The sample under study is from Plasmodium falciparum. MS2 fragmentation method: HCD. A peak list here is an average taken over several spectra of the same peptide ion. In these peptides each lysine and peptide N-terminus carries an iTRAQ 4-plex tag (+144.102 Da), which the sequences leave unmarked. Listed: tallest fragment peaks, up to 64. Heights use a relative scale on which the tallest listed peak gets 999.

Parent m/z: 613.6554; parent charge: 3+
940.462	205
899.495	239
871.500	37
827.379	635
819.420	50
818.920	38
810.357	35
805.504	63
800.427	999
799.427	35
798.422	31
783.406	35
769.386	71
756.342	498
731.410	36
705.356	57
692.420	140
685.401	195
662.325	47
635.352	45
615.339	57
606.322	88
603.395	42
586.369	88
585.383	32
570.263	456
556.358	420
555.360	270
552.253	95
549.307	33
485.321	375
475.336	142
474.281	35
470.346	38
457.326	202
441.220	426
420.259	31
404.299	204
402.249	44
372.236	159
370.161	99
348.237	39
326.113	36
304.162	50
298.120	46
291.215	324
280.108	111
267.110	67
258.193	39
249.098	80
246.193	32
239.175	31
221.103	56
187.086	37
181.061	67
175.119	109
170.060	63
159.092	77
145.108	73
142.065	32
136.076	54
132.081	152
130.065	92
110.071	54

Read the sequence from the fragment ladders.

Precursor record: m/z 613.6554 | charge 3+ | neutral mass 1837.944 Da.

y series read C-terminus first; origin at water plus a proton (19.018):
y1 175.119: +156.101 = R
y2 304.162: +129.043 = E
y3 441.220: +137.058 = H
y4 570.263: +129.043 = E
y5 756.342: +186.079 = W
y6 827.379: +71.037 = A
y7 940.462: +113.083 = L/I
From the last y ion up to MH+: 898.49 = a stretch that the mass alone does not identify

Series: b; read from: N-terminus; start: a proton (1.007):
b1 258.193: +257.186 = L/I with the terminal +144.10
b2 372.236: +114.043 = N
b3 485.321: +113.085 = L/I
b4 556.358: +71.037 = A
b5 685.401: +129.043 = E
b6 800.427: +115.026 = D
b7 899.495: +99.068 = V

Answer: the peptide is INLAEDVLAWEHER, with calculated mass 1837.944 Da. Note that the steps do not separate L from I.

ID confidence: very high, 99%
Peak identities: 110.071 is imm. H, 145.108 is whole tag, 159.092 is imm. W, 175.119 is y1, 249.098 is internal EH-H2O, 258.193 is b1, 267.110 is internal EH, 304.162 is y2, 370.161 is y5-NH3++, 372.236 is b2, 441.220 is y3, 457.326 is a3, 485.321 is b3, 552.253 is y4-H2O, 556.358 is b4, 570.263 is y4, 685.401 is b5, 756.342 is y5, 783.406 is b6-NH3, 800.427 is b6, 810.357 is y6-NH3, 827.379 is y6, 871.500 is a7, 899.495 is b7, 940.462 is y7